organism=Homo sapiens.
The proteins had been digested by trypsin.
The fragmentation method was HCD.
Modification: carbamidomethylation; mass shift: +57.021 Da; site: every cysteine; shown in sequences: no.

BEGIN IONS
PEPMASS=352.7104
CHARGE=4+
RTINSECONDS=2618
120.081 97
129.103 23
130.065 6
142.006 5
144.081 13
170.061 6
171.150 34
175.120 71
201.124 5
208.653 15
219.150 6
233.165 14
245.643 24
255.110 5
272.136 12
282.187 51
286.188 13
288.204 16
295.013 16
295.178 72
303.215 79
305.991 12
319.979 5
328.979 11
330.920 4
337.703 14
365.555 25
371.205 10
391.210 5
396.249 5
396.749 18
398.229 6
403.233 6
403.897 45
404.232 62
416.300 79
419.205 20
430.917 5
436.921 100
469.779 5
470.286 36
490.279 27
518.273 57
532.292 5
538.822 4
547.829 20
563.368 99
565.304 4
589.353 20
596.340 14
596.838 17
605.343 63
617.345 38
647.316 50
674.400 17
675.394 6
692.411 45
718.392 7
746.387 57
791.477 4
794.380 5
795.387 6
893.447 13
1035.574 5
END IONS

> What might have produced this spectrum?
VVDRFVEFLKR (very strong)

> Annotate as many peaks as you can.
- y10³⁺, 436.921
- y4, 563.368
- immonium F, 120.081
- y2, 303.215
- y3, 416.300
- y1, 175.120
- y9²⁺, 605.343
- y9³⁺ isotope, 404.232
- int. VDRF, 518.273
- y4²⁺, 282.187
- y5, 692.411
- y9³⁺, 403.897
- b5, 617.345
- a2, 171.150
- y8³⁺, 365.555
- int. DRF, 419.205
- y8²⁺, 547.829
- y5-H2O, 674.400
- y9-H2O²⁺ isotope, 596.838
- y3²⁺, 208.653
- y9-H2O²⁺, 596.340
- y5-H2O²⁺, 337.703
- y2-NH3, 286.188
- int. DR, 272.136
- int. VDR, 371.205
- int. RFVE, 532.292
- y7²⁺, 469.779
- y8-H2O²⁺, 538.822
- y6, 791.477

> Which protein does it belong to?
Importin subunit alpha-7 (KPNA6, O60684), residues 125 to 135.